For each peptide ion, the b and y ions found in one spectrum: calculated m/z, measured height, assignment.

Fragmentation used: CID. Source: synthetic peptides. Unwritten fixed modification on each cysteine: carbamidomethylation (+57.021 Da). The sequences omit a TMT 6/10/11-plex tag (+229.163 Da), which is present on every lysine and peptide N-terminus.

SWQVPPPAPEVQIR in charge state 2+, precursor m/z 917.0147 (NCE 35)
317.202 2 b1+
503.282 4 b2+
515.330 4 y4+
552.314 1 y10++
631.340 39 b3+
730.409 66 b4+
741.425 4 y6+
827.461 3 b5+
909.515 1 y8+
1006.568 7 y9+
1092.604 2 b8+
1103.621 100 y10+
1202.689 7 y11+
1318.699 2 b10+
1330.748 2 y12+
1516.827 2 y13+
1658.910 1 b13+

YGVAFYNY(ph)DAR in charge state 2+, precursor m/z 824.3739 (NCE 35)
246.156 32 y2+
361.183 1 y3+
393.234 14 b1+
450.255 20 b2+
549.323 35 b3+
550.216 8 y8++
604.213 3 y4+
620.361 30 b4+
718.256 7 y5+
767.429 29 b5+
881.319 20 y6+
930.492 14 b6+
1028.387 28 y7+
1044.535 9 b7+
1099.424 37 y8+
1198.493 7 y9+
1255.514 25 y10+
1287.565 5 b8+
1402.592 100 b9+
1473.629 12 b10+

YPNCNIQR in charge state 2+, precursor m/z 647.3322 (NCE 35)
303.178 2 y2+
393.234 38 b1+
416.262 2 y3+
451.219 2 y7++
490.286 2 b2+
530.305 3 y4+
604.329 7 b3+
690.335 3 y5+
764.360 4 b4+
804.378 4 y6+
878.403 12 b5+
901.431 100 y7+
991.487 10 b6+
1119.545 11 b7+

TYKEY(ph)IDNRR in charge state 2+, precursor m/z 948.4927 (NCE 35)
331.220 2 y2+
445.263 50 y3+
494.281 3 b2+
560.290 4 y4+
673.374 2 y5+
701.856 3 y8++
726.365 1 b7++
783.386 8 y9++
851.539 12 b3+
861.437 22 b9++
916.404 23 y6+
980.582 14 b4+
1045.446 3 y7+
1223.611 4 b5+
1336.695 5 b6+
1402.704 2 y8+
1451.722 100 b7+
1565.767 5 y9+
1721.866 13 b9+

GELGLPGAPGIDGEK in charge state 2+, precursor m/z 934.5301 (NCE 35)
287.192 1 b1+
376.276 13 y1+
416.234 14 b2+
472.766 2 y7++
529.318 10 b3+
562.340 53 y3+
585.322 4 y10++
586.340 46 b4+
670.375 2 y12++
677.367 7 y4+
699.424 83 b5+
790.451 3 y5+
796.477 3 b6+
847.472 3 y6+
853.498 11 b7+
924.535 18 b8+
944.525 32 y7+
1015.562 6 y8+
1021.588 1 b9+
1072.584 6 y9+
1078.609 1 b10+
1169.636 100 y10+
1191.693 3 b11+
1282.720 3 y11+
1306.720 30 b12+
1339.742 9 y12+
1452.826 4 y13+
1492.785 5 b14+

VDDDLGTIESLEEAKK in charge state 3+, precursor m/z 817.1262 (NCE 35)
329.239 10 b1+
367.270 5 y2++
376.276 64 y1+
402.789 17 y3++
444.266 26 b2+
467.310 17 y4++
531.832 12 y5++
559.292 50 b3+
588.374 12 y6++
631.890 49 y7++
674.319 77 b4+
696.411 16 y8++
733.534 40 y2+
752.953 30 y9++
787.404 28 b5+
803.477 18 y10++
804.571 35 y3+
831.988 16 y11++
844.425 16 b6+
888.530 100 y12++
933.613 27 y4+
945.473 78 b7+
1003.557 29 y14++
1037.551 61 b15++
1058.557 14 b8+
1061.070 31 y15++
1062.656 27 y5+
1175.740 11 y6+
1187.599 18 b9+
1262.772 13 y7+
1274.631 8 b10+
1387.715 3 b11+
1391.815 11 y8+
1504.899 4 y9+
1516.758 7 b12+
1605.946 2 y10+
1645.801 5 b13+
1662.968 2 y11+
1716.838 5 b14+

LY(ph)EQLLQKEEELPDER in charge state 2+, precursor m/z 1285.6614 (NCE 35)
419.188 5 y3+
516.241 83 y4+
586.284 20 b2+
629.325 88 y5+
687.359 21 y9++
715.327 35 b3+
751.388 1 y10++
758.368 56 y6+
777.938 2 b8++
807.930 1 y11++
842.460 8 b9++
843.385 37 b4+
864.472 2 y12++
887.411 70 y7+
906.981 8 b10++
928.502 25 y13++
956.469 59 b5+
971.502 27 b11++
993.023 14 y14++
1016.453 50 y8+
1028.044 49 b12++
1069.553 64 b6+
1076.571 29 b13++
1114.538 75 y15++
1134.084 24 b14++
1197.612 100 b7+
1198.606 65 b15++
1373.711 72 y9+
1501.770 36 y10+
1554.870 40 b8+
1614.854 51 y11+
1683.912 72 b9+
1727.938 25 y12+
1812.955 52 b10+
1855.996 33 y13+
1941.997 76 b11+
1985.039 7 y14+